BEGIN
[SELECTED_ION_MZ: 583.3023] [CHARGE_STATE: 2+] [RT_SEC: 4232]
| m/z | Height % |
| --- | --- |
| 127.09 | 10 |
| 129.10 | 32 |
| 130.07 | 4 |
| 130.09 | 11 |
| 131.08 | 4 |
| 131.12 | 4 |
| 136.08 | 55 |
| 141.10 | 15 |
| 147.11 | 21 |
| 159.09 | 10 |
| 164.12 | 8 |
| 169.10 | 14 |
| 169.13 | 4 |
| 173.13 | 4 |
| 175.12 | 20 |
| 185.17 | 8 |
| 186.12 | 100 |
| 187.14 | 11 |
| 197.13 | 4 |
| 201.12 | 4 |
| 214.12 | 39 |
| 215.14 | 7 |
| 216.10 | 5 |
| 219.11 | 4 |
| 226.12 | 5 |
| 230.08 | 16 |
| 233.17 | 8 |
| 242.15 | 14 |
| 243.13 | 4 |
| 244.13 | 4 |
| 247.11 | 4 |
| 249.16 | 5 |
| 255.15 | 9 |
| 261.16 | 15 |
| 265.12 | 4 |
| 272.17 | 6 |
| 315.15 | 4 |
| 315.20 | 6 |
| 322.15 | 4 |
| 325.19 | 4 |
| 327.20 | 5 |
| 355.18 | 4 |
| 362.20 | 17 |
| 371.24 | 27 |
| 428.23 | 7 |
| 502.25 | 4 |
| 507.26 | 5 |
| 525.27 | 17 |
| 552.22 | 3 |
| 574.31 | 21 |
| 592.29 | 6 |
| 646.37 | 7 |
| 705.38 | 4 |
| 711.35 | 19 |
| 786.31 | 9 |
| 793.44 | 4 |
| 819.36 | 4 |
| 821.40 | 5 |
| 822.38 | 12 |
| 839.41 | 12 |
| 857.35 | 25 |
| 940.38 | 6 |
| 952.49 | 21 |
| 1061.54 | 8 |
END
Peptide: NVIQWYTNK
Confidence: very high, 99%
Other possibilities: none
Share of listed intensity explained: 57%
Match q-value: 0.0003
Source protein: TROVE domain-containing protein (A0A8R1WIG7)
Species: Bombyx mori
Observed mass: 1164.590 Da
Peak labels: 129.10 (y1-H2O), 130.09 (y1-NH3), 136.08 (immonium Y), 147.11 (y1), 159.09 (immonium W), 186.12 (a2), 214.12 (b2), 216.10 (internal-TN), 242.15 (internal-IQ), 244.13 (y2-NH3), 247.11 (internal-YT-H2O), 261.16 (y2), 265.12 (internal-YT), 327.20 (b3), 362.20 (y3), 428.23 (internal-IQW), 507.26 (y4-H2O), 525.27 (y4), 711.35 (y5), 821.40 (y6-H2O), 822.38 (y6-NH3), 839.41 (y6), 952.49 (y7)

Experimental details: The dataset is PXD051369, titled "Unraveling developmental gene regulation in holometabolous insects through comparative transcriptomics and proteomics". Source species: Bombyx mori. The sample: material: whole animal; time: pupa, day 3 post-pupation; stage: pupa. The enzyme used for digestion was trypsin. Instrument and fragmentation method: Orbitrap Exploris 480, HCD.